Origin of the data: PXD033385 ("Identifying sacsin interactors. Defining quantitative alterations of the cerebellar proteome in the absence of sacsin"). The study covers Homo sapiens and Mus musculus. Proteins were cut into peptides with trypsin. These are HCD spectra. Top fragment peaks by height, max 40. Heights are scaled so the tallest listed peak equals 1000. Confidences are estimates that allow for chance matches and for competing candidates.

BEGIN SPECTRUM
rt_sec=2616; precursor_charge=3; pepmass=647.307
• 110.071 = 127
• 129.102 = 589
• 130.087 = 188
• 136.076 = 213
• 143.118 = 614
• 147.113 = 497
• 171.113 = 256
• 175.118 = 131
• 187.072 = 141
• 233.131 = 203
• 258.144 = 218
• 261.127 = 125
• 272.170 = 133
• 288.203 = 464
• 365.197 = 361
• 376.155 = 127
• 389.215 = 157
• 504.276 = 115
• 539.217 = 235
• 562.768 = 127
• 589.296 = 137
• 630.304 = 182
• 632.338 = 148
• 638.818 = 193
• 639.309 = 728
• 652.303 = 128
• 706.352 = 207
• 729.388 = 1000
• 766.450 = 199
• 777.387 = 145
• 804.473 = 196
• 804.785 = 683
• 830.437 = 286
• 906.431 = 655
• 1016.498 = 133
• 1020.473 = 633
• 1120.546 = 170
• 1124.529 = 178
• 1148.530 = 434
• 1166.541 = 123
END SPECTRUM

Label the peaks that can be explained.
[(136.076, "imm. Y"), (175.118, "y1+"), (233.131, "a2+"), (261.127, "b2+"), (288.203, "y2+"), (365.197, "y6++"), (376.155, "b3+"), (504.276, "y4+"), (539.217, "b4+"), (632.338, "y5+"), (652.303, "b5+"), (729.388, "y6+"), (830.437, "y7+"), (1016.498, "y9+")]

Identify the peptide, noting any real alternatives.
M(ox)LDYLQGSGETPQTDIR - 0.99